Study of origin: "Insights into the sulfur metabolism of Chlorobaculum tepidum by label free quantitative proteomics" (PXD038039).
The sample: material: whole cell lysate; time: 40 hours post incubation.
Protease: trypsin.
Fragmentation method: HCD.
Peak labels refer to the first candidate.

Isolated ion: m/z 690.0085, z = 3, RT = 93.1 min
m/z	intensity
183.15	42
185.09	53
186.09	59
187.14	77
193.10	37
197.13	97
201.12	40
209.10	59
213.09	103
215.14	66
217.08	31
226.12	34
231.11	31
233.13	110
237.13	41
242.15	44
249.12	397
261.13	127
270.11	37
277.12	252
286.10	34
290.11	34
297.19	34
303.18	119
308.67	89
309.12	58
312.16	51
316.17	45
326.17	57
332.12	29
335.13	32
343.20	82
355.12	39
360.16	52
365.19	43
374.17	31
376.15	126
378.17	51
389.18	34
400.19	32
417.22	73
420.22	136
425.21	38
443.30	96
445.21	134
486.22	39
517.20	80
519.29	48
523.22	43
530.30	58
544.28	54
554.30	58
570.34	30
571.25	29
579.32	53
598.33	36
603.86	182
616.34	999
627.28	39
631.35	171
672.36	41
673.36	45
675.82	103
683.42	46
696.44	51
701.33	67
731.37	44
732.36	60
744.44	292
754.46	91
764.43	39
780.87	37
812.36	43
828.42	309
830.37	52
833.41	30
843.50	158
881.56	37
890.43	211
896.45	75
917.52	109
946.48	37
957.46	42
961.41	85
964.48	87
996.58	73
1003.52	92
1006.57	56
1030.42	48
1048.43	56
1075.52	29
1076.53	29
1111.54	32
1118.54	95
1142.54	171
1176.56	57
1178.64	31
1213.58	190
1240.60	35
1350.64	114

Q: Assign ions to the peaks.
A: 420.22 -> y4, 519.29 -> y5, 616.34 -> y6, 308.67 -> y6²⁺, 731.37 -> y7, 828.42 -> y8, 957.46 -> y9, 1142.54 -> y11, 1213.58 -> y12, 1350.64 -> y13, 675.82 -> y13²⁺, 896.45 -> y17²⁺, 277.12 -> b2, 378.17 -> b3, 1111.54 -> b10, 1240.60 -> b11, 598.33 -> y6-H2O, 780.87 -> y15-NH3²⁺, 360.16 -> b3-H2O, 249.12 -> a2, 312.16 -> int(DPV), 343.20 -> int(TLQ), 365.19 -> int(QVH)

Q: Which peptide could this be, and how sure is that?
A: FETLQVHAGQEPDPVTGSR 0.99
Likely also present: EAGNYVITINGAR, 2+, precursor 689.36. Ions: 303.18 -> y3, 417.22 -> y4, 530.30 -> y5, 631.35 -> y6, 744.44 -> y7, 843.50 -> y8, 1006.57 -> y9